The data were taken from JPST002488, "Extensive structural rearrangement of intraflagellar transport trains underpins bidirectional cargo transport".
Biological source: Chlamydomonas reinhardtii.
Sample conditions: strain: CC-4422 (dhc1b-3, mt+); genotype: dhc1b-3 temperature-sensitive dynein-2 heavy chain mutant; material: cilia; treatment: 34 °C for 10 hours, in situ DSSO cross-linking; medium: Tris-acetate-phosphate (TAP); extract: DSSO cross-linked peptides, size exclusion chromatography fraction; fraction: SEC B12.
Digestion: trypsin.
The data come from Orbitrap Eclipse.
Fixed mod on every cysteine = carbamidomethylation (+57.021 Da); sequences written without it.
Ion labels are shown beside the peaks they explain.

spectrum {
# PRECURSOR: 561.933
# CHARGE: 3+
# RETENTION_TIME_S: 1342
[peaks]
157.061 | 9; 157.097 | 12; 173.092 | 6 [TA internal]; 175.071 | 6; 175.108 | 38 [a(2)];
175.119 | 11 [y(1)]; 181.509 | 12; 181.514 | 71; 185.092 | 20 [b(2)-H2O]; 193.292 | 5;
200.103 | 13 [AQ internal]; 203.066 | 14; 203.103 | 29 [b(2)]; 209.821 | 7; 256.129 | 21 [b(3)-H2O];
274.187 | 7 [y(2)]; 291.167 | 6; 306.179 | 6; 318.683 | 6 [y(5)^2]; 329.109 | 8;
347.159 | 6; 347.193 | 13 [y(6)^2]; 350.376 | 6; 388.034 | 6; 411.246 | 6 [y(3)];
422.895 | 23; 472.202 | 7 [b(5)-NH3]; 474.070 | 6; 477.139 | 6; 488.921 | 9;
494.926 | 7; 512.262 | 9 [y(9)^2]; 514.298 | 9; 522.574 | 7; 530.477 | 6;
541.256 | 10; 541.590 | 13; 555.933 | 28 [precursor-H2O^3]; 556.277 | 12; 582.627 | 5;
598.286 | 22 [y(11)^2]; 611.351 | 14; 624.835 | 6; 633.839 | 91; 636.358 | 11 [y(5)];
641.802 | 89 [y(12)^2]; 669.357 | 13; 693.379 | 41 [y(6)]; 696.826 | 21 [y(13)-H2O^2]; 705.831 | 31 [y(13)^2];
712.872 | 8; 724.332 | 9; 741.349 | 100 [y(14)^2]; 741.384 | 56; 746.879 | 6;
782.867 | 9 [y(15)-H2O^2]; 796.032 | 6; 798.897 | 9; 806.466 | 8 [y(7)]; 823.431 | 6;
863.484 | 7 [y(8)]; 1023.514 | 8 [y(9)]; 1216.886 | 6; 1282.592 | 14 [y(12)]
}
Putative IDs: {"TTAQSGDCGLGPQHVR": "near certain, 99%"}
Mods: only the fixed ones
Monoisotopic mass: 1682.7795 Da
Share of listed intensity explained: 53%
Bond coverage: 12 of 15
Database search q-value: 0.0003
Observed mass: 1682.777 Da
Residues whose order the peaks leave open: G6-D7, P12-Q13